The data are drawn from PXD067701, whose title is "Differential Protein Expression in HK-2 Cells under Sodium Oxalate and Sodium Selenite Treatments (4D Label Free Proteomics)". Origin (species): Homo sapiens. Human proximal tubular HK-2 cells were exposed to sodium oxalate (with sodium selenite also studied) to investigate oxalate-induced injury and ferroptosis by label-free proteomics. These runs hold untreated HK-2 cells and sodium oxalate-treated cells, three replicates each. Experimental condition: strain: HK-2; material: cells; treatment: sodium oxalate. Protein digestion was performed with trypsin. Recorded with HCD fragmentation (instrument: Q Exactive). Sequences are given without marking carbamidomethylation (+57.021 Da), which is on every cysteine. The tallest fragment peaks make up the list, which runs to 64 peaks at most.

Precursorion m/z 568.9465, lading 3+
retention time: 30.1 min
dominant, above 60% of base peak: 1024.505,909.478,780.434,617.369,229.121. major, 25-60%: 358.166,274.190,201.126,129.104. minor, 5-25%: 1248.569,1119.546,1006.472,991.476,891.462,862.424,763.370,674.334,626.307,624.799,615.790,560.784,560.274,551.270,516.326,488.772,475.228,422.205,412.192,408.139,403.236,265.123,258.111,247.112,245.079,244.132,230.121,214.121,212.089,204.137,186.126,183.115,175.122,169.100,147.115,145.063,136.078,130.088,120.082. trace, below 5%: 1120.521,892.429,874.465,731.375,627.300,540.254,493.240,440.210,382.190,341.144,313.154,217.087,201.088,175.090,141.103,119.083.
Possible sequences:
- SGVNVEGAEVHGFSMGK (prob. 0.99)
Modifications: none
Formula: C72H113N21O25S
Precursor error: +14.0 ppm
Bonds covered: 12 of 16
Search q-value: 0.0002
Source protein: Prolyl 3-hydroxylase 2 (P3H2, Q8IVL5)
Protein's organism: Homo sapiens
Precursor neutral mass: 1703.818 Da
Cleavage: one end was not made by the enzyme
Stretches of unproven order: S1-G2, G7-A8, G12-F13, S14-M15
Fragment assignments:
b(4) 358.166
y(1)-H2O 129.104
y(2)-H2O 186.126
y(7) 763.370
y(11)(2+) 560.274
y(6) 626.307
imm. F 120.082
y(12)(2+) 624.799
y(11) 1119.546
y(1) 147.115
y(12)-H2O(2+) 615.790
y(2) 204.137
y(12) 1248.569
y(13)(2+) 674.334
y(5)-H2O 551.270
y(1)-NH3 130.088
b(3) 244.132
b(2) 145.063
y(8) 862.424
y(9) 991.476
y(4) 422.205
int EGA 258.111
b(5)-NH3 440.210
b(4)-NH3 341.144
b(11)(2+) 540.254
y(7)(2+) 382.190